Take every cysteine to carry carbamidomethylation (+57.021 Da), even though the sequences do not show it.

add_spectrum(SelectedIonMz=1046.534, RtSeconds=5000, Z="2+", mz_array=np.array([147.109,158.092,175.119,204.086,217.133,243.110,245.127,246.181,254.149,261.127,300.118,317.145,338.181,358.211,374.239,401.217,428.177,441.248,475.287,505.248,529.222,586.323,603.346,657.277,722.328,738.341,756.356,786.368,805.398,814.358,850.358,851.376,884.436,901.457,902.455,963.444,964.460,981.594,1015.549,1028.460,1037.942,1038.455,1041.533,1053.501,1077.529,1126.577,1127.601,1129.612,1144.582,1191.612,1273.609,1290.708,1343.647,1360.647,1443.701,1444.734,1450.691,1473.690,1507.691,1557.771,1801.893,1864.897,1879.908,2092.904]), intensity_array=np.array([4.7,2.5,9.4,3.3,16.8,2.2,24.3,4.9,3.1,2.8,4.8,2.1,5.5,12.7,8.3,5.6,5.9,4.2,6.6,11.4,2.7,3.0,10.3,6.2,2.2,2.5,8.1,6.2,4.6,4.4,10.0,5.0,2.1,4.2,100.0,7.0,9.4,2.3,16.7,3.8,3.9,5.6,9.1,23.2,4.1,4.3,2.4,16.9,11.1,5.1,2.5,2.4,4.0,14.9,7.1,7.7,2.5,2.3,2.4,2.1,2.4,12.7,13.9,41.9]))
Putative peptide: VKPFLM[Oxidation]SEEIPSDQTGAVK
Confidence in the match: high, 99%
Alternative assignments: n/a
PTMs: oxidation on M6
Formula: C92H150N22O31S
Share of listed intensity explained: 45%
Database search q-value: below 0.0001
Annotation:
mz,ion
246.181,y_2
374.239,y_4
475.287,y_5
603.346,y_6
805.398,y_8
902.455,y_9
1015.549,y_10
1144.582,y_11
1360.647,y_13
1507.691,y_14
1864.897,y_17
1077.529,b_9
586.323,y_6-NH3
1126.577,y_11-H2O
1443.701,y_14-CH4SO
300.118,internal PSD
358.211,internal PFL
428.177,internal PSDQ
505.248,internal PFLM[Oxidation]
529.222,internal PSDQT

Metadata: Sample organism: Schistosoma mansoni. Sample details: material: male posterior third (back end); time: adult, 45 days after mouse infection; sex: male. The sample was digested using trypsin.